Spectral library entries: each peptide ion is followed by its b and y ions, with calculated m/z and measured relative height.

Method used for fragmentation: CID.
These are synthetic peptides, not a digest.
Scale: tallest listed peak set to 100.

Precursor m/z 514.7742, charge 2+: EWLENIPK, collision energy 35
244.17:100(y2) 316.13:5(b2) 357.25:60(y3) 429.21:3(b3) 450.25:1(y7^2+) 471.29:56(y4) 600.34:84(y5) 713.42:45(y6) 785.38:8(b6)

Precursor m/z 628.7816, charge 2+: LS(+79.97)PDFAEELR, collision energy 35
281.09:45(b2) 288.20:37(y2) 309.17:3(y5^2+) 378.14:1(b3) 382.70:2(y6^2+) 417.25:18(y3) 440.21:9(y7^2+) 488.74:79(y8^2+) 493.17:37(b4) 546.29:39(y4)
572.24:57(y9^2+) 617.33:54(y5) 640.24:4(b5) 711.27:2(b6) 764.39:23(y6) 840.32:5(b7) 879.42:11(y7) 969.36:4(b8) 976.47:100(y8) 1082.44:4(b9)
1143.47:2(y9)

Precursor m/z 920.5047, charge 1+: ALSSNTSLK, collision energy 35
260.20:2(y2) 347.23:23(y3) 359.19:2(b4) 448.28:40(y4) 473.24:3(b5) 562.32:27(y5) 574.28:20(b6) 649.35:54(y6) 661.32:20(b7) 736.38:100(y7)
774.40:25(b8) 849.47:9(y8)

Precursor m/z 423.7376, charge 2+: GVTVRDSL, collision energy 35
132.10:3(y1) 157.10:20(b2) 219.13:2(y2) 258.14:10(b3) 334.16:3(y3) 345.69:56(y6^2+) 357.21:4(b4) 358.19:8(b7^2+) 395.23:3(y7^2+) 490.26:18(y4)
513.31:6(b5) 589.33:21(y5) 628.34:3(b6) 690.38:100(y6) 715.37:15(b7)

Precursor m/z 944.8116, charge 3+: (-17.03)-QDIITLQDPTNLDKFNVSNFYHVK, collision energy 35
340.15:3(b3) 383.24:2(y3) 447.73:2(y7^2+) 453.23:9(b4) 546.30:3(y4) 554.28:20(b5) 627.82:1(y10^2+) 667.37:4(b6) 691.86:7(y11^2+) 693.37:6(y5)
749.38:11(y12^2+) 789.90:3(b14^2+) 795.42:9(b7) 805.92:3(y13^2+) 807.41:8(y6) 863.44:7(b15^2+) 894.45:29(y7) 910.45:4(b8) 913.47:9(y15^2+) 920.46:1(b16^2+)
961.99:100(y16^2+) 969.99:17(b17^2+) 993.52:8(y8) 1013.51:1(b18^2+) 1019.51:92(y17^2+) 1083.53:68(y18^2+) 1107.56:8(y9) 1108.55:7(b10) 1140.08:70(y19^2+) 1144.07:3(b20^2+)
1225.60:1(b21^2+) 1247.14:2(y21^2+) 1254.63:4(y10) 1294.13:5(b22^2+) 1335.68:4(b12) 1382.72:2(y11)

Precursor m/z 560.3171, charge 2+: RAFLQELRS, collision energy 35
228.15:3(b2) 244.65:5(b4^2+) 375.24:84(y3) 488.30:9(b4) 504.28:1(y4) 507.80:55(b8^2+) 616.36:15(b5) 632.34:4(y5) 745.40:100(b6) 858.48:12(b7)
892.49:8(y7) 963.53:11(y8)

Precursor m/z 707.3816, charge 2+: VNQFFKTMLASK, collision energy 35
214.12:1(b2) 234.14:37(y2) 305.18:50(y3) 325.68:4(y6^2+) 342.18:15(b3) 382.71:3(b6^2+) 389.73:20(y7^2+) 418.27:40(y4) 433.23:6(b7^2+) 463.26:4(y8^2+)
489.25:9(b4) 498.75:8(b8^2+) 536.80:12(y9^2+) 549.31:35(y5) 555.29:19(b9^2+) 590.81:7(b10^2+) 600.83:89(y10^2+) 634.33:17(b11^2+) 636.31:13(b5) 650.35:100(y6)
657.85:10(y11^2+) 764.41:32(b6) 778.45:3(y7) 865.46:30(b7) 925.52:4(y8) 996.50:56(b8) 1072.59:44(y9) 1109.58:63(b9) 1180.62:79(b10) 1200.64:3(y10)
1267.65:53(b11)

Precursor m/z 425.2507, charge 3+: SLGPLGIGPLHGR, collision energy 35
201.12:8(b2) 258.14:1(b3) 318.68:1(y6^2+) 403.74:2(y8^2+) 508.80:5(y10^2+) 537.31:100(y11^2+)

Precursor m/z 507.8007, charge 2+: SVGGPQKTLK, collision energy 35
147.11:2(y1) 187.11:6(b2) 244.13:1(b3) 260.20:3(y2) 301.15:1(b4) 357.73:6(y6^2+) 361.24:4(y3) 386.24:8(y7^2+) 414.75:100(y8^2+) 434.75:1(b9^2+)
464.28:8(y9^2+) 489.34:9(y4) 617.40:1(y5) 654.36:3(b7) 714.45:11(y6) 755.40:6(b8) 771.47:6(y7) 828.49:51(y8) 868.49:18(b9)

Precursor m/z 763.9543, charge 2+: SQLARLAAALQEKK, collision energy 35
275.21:12(y2) 329.18:2(b3) 370.72:4(b7^2+) 400.22:2(b4) 404.25:7(y3) 406.24:3(b8^2+) 441.76:4(b9^2+) 486.30:8(y9^2+) 498.30:4(b10^2+) 532.31:10(y4)
556.32:13(b5) 562.33:7(b11^2+) 564.35:3(y10^2+) 599.87:7(y11^2+) 626.85:10(b12^2+) 645.39:16(y5) 656.41:14(y12^2+) 669.40:15(b6) 690.90:24(b13^2+) 716.43:20(y6)
720.44:12(y13^2+) 740.44:35(b7) 787.47:13(y7) 811.48:34(b8) 858.50:9(y8) 882.52:64(b9) 971.59:9(y9) 995.60:83(b10) 1123.66:70(b11) 1127.69:5(y10)
1198.73:3(y11) 1252.70:100(b12) 1311.81:2(y12) 1380.80:30(b13)

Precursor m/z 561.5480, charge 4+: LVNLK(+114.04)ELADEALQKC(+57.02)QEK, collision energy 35
213.16:4(b2) 327.20:3(b3) 341.72:2(b5^2+) 406.24:1(b6^2+) 440.29:5(b4) 462.78:5(b7^2+) 478.24:5(y12^3+) 498.30:2(b8^2+) 502.76:2(y8^2+) 567.28:2(y9^2+)
601.97:10(y14^3+) 624.80:24(y10^2+) 639.66:10(y15^3+) 660.32:51(y11^2+) 677.68:100(y16^3+) 682.42:2(b5) 710.70:7(y17^3+) 712.39:1(b12^2+) 716.86:12(y12^2+) 781.38:8(y13^2+)
811.47:3(b6) 902.45:3(y14^2+)

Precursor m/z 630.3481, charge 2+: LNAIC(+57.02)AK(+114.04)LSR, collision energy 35
228.13:20(b2) 262.15:14(y2) 299.17:39(b3) 344.71:2(y5^2+) 375.24:19(y3) 412.26:9(b4) 424.72:8(y6^2+) 481.27:8(y7^2+) 516.78:24(y8^2+) 543.29:1(b9^2+)
572.29:10(b5) 573.81:29(y9^2+) 617.37:18(y4) 643.32:3(b6) 688.41:25(y5) 848.44:100(y6) 885.46:11(b7) 961.52:25(y7) 998.55:12(b8) 1032.56:18(y8)
1085.58:9(b9)

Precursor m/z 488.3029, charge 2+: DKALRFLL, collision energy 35
244.13:16(b2) 245.19:4(y2) 292.68:2(b5^2+) 315.17:11(b3) 366.21:4(b6^2+) 392.25:3(y3) 422.76:55(b7^2+) 428.25:7(b4) 430.79:76(y7^2+) 548.36:17(y4)
584.35:11(b5) 661.44:41(y5) 731.42:13(b6) 732.48:100(y6) 844.50:8(b7)